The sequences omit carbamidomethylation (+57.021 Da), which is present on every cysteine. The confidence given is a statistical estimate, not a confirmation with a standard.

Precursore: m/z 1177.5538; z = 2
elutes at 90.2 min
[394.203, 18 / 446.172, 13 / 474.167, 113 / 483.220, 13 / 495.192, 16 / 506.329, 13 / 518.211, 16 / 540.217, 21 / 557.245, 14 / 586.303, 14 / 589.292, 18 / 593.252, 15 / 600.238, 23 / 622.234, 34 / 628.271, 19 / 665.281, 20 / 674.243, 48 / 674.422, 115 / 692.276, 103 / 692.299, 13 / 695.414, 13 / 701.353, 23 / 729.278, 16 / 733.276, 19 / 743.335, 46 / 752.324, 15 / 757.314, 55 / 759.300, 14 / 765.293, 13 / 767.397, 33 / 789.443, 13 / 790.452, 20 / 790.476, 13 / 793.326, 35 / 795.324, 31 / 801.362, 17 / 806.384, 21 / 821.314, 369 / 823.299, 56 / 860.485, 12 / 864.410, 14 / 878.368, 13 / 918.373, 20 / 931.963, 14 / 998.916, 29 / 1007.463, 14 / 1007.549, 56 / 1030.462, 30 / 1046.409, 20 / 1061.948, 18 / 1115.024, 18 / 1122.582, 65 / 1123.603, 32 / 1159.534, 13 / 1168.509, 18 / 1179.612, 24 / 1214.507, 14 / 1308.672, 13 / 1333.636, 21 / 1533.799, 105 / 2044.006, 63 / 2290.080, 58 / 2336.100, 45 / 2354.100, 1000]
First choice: M(ox)YYFAEPQSVDFADPAFLVK (prob. 0.99)
Formula: C112H156N22O32S; Precursor mass error: -2.0 ppm; Bonds covered: 12 of 19; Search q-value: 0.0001; Stretches of unproven order: M1-Y2, F4-A5, S9-V10, P15-A16, F17-K20
Explained peaks: 446.17 (a3), 474.17 (b3), 506.33 (y4), 628.27 (b5-CH4SO), 674.42 (y6), 692.28 (b5), 757.31 (b6-CH4SO), 767.40 (y14²⁺), 789.44 (y7), 821.31 (b6), 860.49 (y8), 918.37 (b7), 931.96 (y17-H2O²⁺), 1007.55 (y9), 1046.41 (b8), 1122.58 (y10), 1214.51 (b10-H2O), 1308.67 (y12), 1533.80 (y14), 2044.01 (y18), 2354.10 (prec)

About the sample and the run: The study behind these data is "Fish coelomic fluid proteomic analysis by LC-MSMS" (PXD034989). enzyme=trypsin. Measurements were performed with timsTOF Pro as the instrument.